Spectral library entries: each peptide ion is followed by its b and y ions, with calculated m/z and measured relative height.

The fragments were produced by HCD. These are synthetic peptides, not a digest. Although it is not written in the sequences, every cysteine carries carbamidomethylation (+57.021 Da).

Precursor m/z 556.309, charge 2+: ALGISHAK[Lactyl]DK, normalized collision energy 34
147.113 114 y(1)+
185.128 361 b(2)+
242.150 456 b(3)+
262.140 84 y(2)+
335.680 100 y(5)++
355.234 42 b(4)+
379.196 224 y(6)++
435.738 90 y(7)++
442.266 31 b(5)+
462.256 187 y(3)+
464.248 552 y(8)++
520.790 299 y(9)++
533.293 311 y(4)+
579.325 31 b(6)+
650.362 34 b(7)+
670.352 315 y(5)+
757.384 999 y(6)+
850.478 34 b(8)+
870.468 110 y(7)+
927.489 982 y(8)+
965.505 47 b(9)+

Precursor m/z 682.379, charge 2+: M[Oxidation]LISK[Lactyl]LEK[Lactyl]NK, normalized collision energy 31
147.113 647 y(1)+
261.127 868 b(2)+
261.156 245 y(2)+
352.203 13 y(5)++
374.211 656 b(3)+
452.261 74 y(6)++
461.272 370 y(3)+
495.777 52 y(7)++
590.314 435 y(4)+
703.398 469 y(5)+
774.443 69 b(6)+
903.515 258 y(6)+
990.547 999 y(7)+
1103.631 454 y(8)+
1216.715 11 y(9)+

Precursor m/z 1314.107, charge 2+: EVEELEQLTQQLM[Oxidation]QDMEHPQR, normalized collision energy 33
175.119 596 y(1)+
229.118 195 b(2)+
358.161 234 b(3)+
400.230 999 y(3)+
487.203 200 b(4)+
537.289 322 y(4)+
970.473 134 b(8)+
1556.694 202 y(12)+

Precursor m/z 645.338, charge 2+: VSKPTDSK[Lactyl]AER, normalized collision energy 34
175.119 66 y(1)+
187.108 32 b(2)+
488.241 158 y(8)++
552.288 73 y(9)++
595.804 55 y(10)++
662.347 122 y(5)+
777.374 54 y(6)+
878.421 111 y(7)+
975.474 999 y(8)+

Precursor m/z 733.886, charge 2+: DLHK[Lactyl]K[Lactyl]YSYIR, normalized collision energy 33
175.119 308 y(1)+
229.118 14 b(2)+
288.203 49 y(2)+
366.177 432 b(3)+
451.266 73 y(3)+
538.298 235 y(4)+
551.301 40 y(7)++
566.293 153 b(4)+
619.830 999 y(8)++
676.372 118 y(9)++
701.362 378 y(5)+
766.409 128 b(5)+
901.478 743 y(6)+
929.473 57 b(6)+
1016.505 25 b(7)+
1101.594 960 y(7)+
1179.568 22 b(8)+
1238.653 160 y(8)+
1292.652 15 b(9)+